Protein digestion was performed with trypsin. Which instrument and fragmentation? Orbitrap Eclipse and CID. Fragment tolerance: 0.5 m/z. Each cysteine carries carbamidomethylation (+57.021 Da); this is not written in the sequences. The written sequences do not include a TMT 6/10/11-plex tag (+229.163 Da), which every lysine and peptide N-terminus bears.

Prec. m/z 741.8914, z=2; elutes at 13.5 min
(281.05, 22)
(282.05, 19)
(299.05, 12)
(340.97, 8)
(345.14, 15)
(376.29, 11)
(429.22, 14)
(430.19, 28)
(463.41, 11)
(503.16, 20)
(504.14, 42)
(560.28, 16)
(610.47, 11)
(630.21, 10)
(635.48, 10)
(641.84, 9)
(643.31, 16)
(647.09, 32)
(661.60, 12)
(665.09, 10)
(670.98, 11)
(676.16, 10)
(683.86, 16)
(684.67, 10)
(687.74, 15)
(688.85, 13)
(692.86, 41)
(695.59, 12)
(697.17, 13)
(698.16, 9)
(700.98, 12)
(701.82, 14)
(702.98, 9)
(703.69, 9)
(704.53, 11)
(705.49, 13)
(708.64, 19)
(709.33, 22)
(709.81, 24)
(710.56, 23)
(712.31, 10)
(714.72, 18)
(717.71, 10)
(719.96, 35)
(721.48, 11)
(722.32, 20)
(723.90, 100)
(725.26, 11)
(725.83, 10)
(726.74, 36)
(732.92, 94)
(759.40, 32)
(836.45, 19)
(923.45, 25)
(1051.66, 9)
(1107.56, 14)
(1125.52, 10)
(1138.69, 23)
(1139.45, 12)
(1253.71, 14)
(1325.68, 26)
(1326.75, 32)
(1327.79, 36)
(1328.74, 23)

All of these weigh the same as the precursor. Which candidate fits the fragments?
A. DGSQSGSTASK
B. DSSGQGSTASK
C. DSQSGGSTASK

Option C. b and y ion matches: 8 for A, 9 for B and 13 for C.

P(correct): 0.99
Fragment ions: b1 345.14, y1 376.29, y2 463.41, b3 560.28, b4-NH3 630.21, y4 635.48, b4 647.09, y5 722.32, parent-H2O 2+ 732.92, y7 836.45, y8 923.45, y9 1051.66, b10 1107.56, y10 1138.69